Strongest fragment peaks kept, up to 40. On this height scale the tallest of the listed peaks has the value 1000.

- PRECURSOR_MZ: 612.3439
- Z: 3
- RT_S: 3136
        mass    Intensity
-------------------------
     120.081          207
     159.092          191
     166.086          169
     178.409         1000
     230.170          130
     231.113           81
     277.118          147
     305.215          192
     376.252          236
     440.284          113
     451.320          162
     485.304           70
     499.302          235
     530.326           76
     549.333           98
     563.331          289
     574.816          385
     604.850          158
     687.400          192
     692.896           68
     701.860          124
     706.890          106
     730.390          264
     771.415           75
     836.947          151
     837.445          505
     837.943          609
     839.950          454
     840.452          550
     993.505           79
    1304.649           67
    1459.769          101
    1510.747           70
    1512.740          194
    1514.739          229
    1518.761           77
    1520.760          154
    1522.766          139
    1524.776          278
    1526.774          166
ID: unidentified
Precursor neutral mass: 1834.010 Da

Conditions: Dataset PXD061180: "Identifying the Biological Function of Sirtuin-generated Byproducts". Material from Homo sapiens was analysed. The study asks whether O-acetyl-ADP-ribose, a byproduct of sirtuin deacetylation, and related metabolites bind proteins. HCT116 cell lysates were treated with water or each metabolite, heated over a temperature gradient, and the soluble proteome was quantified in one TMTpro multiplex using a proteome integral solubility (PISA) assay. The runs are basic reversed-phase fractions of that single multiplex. The sample: strain: HCT116; material: cell lysate; extract: soluble fraction after 48-58 °C heat gradient; multiplexed treatments: water control, O-acetyl-ADP-ribose, ADP-ribose, nicotinamide, NAD, AMP (1 mM each). Protease: trypsin. Instrument and fragmentation method: Orbitrap Fusion Lumos, HCD.